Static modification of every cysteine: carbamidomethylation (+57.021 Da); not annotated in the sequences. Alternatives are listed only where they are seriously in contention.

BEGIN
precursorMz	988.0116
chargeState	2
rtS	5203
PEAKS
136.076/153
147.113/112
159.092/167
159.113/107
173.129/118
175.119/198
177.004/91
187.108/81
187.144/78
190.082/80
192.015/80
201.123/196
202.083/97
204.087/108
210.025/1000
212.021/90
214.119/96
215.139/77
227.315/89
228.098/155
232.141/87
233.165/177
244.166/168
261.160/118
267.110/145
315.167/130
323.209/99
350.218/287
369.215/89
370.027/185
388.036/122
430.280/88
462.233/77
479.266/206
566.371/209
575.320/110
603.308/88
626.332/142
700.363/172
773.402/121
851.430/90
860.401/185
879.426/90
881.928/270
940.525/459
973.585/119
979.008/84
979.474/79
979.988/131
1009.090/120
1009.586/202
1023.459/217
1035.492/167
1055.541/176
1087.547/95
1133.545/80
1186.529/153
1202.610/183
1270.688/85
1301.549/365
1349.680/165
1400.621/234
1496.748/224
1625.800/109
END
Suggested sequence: VIHEFFFDPNLADAAIR (99%)
Modified residues: none
Formula: C93H135N23O25
Theoretical neutral mass: 1973.9999 Da
Matched intensity: 29%
Bond coverage: 9 of 16
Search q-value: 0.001
From protein: Acetyl-CoA carboxylase (WBGene00095227, A0A2A6CU41)
Residues: 1148-1164
Protein's organism: Pristionchus pacificus
Precursor neutral mass: 1974.009 Da
Order taken from the database: V1-I2, P9-D13, A14-I16
Assignments:
mz,ion
175.119,y1
350.218,b3
430.280,y4
479.266,b4
626.332,b5
773.402,b6
881.928,y15++
940.525,y9
979.008,prec-H2O++
1035.492,b8
1055.541,y10
1202.610,y11
1349.680,y12
1496.748,y13
1625.800,y14

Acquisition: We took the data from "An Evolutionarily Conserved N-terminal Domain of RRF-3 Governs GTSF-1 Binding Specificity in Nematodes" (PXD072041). Organisms in this study: Caenorhabditis briggsae and Pristionchus pacificus. Recorded for this sample: material: whole animals (gravid adults); genotype: wild type; treatment: IgG control (rabbit IgG); time: adult; extract: immunoprecipitation. The enzyme used for digestion was trypsin. Fragmentation was carried out by HCD, with Q Exactive Plus as the instrument.